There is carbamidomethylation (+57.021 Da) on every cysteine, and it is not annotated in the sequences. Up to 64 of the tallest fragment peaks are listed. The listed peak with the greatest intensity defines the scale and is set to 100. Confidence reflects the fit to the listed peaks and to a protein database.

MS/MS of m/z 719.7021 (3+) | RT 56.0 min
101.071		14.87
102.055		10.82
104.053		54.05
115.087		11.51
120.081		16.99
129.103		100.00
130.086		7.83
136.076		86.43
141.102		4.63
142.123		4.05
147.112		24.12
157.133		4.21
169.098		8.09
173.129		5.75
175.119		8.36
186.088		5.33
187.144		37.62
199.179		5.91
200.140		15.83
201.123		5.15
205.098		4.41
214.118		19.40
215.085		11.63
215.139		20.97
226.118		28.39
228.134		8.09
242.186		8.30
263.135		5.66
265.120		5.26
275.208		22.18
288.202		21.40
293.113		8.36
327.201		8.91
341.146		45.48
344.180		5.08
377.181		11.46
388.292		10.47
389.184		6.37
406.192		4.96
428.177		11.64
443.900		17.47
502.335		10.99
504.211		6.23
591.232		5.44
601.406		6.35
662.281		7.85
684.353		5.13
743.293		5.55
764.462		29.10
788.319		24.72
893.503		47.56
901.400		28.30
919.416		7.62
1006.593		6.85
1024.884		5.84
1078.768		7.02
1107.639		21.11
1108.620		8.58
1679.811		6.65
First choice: YPQDSAGSLMTIEYVNLKK
Match probability: 98%
Lower-ranked matches: none close
Monoisotopic mass: 2156.0824 Da; Explained intensity: 82%; Cleavages seen: 14 of 18; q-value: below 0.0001; Stretches of unproven order: Y1-Q3, G7-L9
Matched peaks:
101.071		14.87 [imm Q]
102.055		10.82 [imm E]
104.053		54.05 [imm M]
115.087		11.51 [none]
120.081		16.99 [none]
129.103		100.00 [y1-H2O]
130.086		7.83 [y1-NH3]
136.076		86.43 [imm Y]
141.102		4.63 [none]
142.123		4.05 [none]
147.112		24.12 [y1]
157.133		4.21 [none]
169.098		8.09 [none]
173.129		5.75 [int(SL-CO)]
175.119		8.36 [none]
186.088		5.33 [none]
187.144		37.62 [int(TI-CO)]
199.179		5.91 [none]
200.140		15.83 [int(NL-CO)]
201.123		5.15 [int(SL)]
205.098		4.41 [none]
214.118		19.40 [int(VN)]
215.085		11.63 [none]
215.139		20.97 [int(TI)]
226.118		28.39 [int(PQ)]
228.134		8.09 [int(NL)]
242.186		8.30 [int(LK)]
263.135		5.66 [none]
265.120		5.26 [int(EY-CO)]
275.208		22.18 [y2]
288.202		21.40 [none]
293.113		8.36 [int(EY)]
327.201		8.91 [int(VNL)]
341.146		45.48 [int(PQD)]
344.180		5.08 [int(TIE)]
377.181		11.46 [int(YVN)]
388.292		10.47 [y3]
389.184		6.37 [b3]
406.192		4.96 [none]
428.177		11.64 [int(PQDS)]
443.900		17.47 [none]
502.335		10.99 [y4]
504.211		6.23 [b4]
591.232		5.44 [b5]
601.406		6.35 [y5]
662.281		7.85 [b6]
684.353		5.13 [none]
743.293		5.55 [none]
764.462		29.10 [y6]
788.319		24.72 [b8-H2O]
893.503		47.56 [y7]
901.400		28.30 [b9-H2O]
919.416		7.62 [b9]
1006.593		6.85 [y8]
1024.884		5.84 [none]
1078.768		7.02 [none]
1107.639		21.11 [y9]
1108.620		8.58 [none]
1679.811		6.65 [none]

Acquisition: Sample conditions: material: cell pellet. The protease used was trypsin. Data were collected on Q Exactive.